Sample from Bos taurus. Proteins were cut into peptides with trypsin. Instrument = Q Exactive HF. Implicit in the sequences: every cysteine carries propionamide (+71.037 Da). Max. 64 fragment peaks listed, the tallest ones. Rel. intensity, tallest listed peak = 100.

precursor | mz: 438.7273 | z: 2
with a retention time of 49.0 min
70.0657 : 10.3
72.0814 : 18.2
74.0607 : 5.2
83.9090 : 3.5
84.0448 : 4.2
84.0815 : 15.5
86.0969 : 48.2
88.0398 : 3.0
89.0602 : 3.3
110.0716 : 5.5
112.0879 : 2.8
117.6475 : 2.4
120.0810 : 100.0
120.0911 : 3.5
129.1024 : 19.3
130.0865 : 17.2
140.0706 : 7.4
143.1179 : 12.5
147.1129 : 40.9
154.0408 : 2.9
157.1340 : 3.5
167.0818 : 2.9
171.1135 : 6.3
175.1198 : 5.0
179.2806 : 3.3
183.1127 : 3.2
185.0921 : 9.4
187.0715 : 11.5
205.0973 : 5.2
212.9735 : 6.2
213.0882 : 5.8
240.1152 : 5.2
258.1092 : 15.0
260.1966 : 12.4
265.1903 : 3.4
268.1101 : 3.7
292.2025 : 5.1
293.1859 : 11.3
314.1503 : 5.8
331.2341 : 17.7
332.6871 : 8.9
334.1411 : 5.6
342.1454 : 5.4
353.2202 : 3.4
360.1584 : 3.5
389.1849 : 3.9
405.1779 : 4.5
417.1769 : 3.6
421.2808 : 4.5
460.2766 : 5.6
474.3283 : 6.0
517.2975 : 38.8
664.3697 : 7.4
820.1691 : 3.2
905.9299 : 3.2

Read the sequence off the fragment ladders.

Precursor neutral mass is 875.440 Da (m/z 438.7273, charge state 2+).

The y series goes from the C-terminus, and its starting value is water plus a proton (19.018):
y1 147.1129: +128.0951 = K
y2 260.1966: +113.0837 = L/I
y3 331.2341: +71.0375 = A
y4 460.2766: +129.0425 = E
y5 517.2975: +57.0209 = G
y6 664.3697: +147.0722 = F
From: last y ion; to: whole peptide (MH+); difference: 212.08 = a gap that may be D + P (this step gives no order)

From a start of one proton (1.007), the b ions read from the N-terminal end:
b2 213.0882: +212.0809 = a gap that may be D + P (this step gives no order)
b3 360.1584: +147.0702 = F
b4 417.1769: +57.0185 = G

From these steps alone: [212.0809]FGEALK. L is written for L/I.

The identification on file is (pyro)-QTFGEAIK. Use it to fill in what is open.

(pyro)-QT weighs 212.080, for the gap of 212.0809.
The whole peptide comes to 875.439 Da, against 875.440 measured.

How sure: secure
Peak annotations: {"Imm-T": 74.0607, "a1": 84.0448, "Imm-K-NH3": 84.0815, "Imm-L/I": 86.0969, "Imm-F": 120.0810, "y1-H2O": 129.1024, "y1-NH3": 130.0865, "y1": 147.1129, "a2": 185.0921, "int GE": 187.0715, "int FG": 205.0973, "b2": 213.0882, "int GEA": 258.1092, "y2": 260.1966, "y3": 331.2341, "y6++": 332.6871, "int FGE": 334.1411, "b3-H2O": 342.1454, "b3": 360.1584, "a4": 389.1849, "int FGEA": 405.1779, "b4": 417.1769, "y4": 460.2766, "y5": 517.2975, "y6": 664.3697}